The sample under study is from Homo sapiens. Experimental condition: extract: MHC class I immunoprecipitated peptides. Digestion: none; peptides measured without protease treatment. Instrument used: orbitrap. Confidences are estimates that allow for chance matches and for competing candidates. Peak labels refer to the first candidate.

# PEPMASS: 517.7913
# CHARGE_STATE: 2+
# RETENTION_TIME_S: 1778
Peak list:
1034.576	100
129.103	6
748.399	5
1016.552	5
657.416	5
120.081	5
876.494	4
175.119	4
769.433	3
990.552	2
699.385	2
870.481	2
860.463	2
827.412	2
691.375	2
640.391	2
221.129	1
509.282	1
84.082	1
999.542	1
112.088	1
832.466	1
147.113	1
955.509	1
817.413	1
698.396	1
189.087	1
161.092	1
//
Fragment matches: 175.119 y1, 657.416 y6, 860.463 b8, 640.391 y6-NH3, 769.433 y7-NH3, 870.481 y8-NH3, 221.129 a2, 832.466 a8, 509.282 p-NH3++, 1034.576 p, 112.088 imm(R-NH3), 120.081 imm(F)
Candidates, best first: {"FTEGRVVAR": "90%"}
PTMs: none
Chemical formula: C45H75N15O13
Theoretical neutral mass: 1033.5669 Da
Precursor mass error: +1.1 ppm
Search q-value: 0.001
Protein: Dystrophia myotonica WD repeat-containing protein (DMWD, Q09019)
Position in protein: 355-363
Neutral mass: 1033.568 Da